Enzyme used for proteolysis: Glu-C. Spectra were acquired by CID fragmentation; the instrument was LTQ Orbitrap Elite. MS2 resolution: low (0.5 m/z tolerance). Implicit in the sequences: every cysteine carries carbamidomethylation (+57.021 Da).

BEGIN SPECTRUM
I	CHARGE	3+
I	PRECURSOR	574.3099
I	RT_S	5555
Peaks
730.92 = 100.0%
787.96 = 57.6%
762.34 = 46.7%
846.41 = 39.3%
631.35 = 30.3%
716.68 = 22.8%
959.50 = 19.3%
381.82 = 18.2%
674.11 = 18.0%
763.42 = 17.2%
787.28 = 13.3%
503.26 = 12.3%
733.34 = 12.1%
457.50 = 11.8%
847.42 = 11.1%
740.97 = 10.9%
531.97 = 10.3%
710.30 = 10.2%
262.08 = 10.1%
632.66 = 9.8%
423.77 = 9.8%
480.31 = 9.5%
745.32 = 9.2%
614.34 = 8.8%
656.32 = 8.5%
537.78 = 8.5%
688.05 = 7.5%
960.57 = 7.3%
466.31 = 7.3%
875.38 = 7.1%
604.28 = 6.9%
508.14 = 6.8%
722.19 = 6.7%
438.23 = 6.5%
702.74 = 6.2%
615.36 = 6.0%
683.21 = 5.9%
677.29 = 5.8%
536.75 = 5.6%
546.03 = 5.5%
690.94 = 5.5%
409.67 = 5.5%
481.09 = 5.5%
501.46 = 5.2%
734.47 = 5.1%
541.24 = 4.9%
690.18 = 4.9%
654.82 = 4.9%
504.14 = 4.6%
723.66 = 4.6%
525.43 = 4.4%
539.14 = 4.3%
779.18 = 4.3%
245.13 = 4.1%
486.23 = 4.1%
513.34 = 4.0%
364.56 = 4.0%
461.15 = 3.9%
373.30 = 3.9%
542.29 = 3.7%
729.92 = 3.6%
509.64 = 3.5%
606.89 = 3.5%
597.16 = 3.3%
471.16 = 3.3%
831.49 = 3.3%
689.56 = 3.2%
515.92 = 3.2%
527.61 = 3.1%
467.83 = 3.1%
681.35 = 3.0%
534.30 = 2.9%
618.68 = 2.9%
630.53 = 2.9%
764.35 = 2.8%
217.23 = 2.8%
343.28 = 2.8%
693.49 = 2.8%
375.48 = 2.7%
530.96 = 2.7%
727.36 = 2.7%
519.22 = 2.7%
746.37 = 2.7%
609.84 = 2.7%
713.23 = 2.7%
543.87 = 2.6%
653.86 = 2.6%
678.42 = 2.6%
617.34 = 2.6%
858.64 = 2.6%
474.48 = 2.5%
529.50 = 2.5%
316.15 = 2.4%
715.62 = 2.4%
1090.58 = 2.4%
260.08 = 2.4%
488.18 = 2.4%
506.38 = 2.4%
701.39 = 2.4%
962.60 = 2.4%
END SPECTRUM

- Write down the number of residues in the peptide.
  Its length is 15 residues.

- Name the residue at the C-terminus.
  Residue: glutamate (E).

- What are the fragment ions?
  y2: 262.08
y4: 503.26
y5: 631.35
y6: 762.34
y6^2: 381.82
y7: 875.38
y7^2: 438.23
b7: 733.34
b8: 846.41
b8^2: 423.77
b9: 959.50
b9^2: 480.31
b10: 1090.58
b11^2: 609.84
b12^2: 674.11
b14^2: 787.28
y5-NH3: 614.34
y6-NH3: 745.32
y4 isotope: 504.14
b7 isotope: 734.47
y6 isotope: 763.42
b8 isotope: 847.42
b9 isotope: 960.57

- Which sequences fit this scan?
  KTTSLSDLIMQKINE [very high, 99%]

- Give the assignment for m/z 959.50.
  m/z 959.50: b9, the first 9 residues (KTTSLSDLI), charge 1+.

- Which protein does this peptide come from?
  Uncharacterized protein C13G1.09 (SPBC13G1.09, O60071), residues 153 to 167.

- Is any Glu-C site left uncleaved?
  No missed cleavages.

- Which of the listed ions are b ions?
  b7, b8, b9, b10, b11, b12 and b14.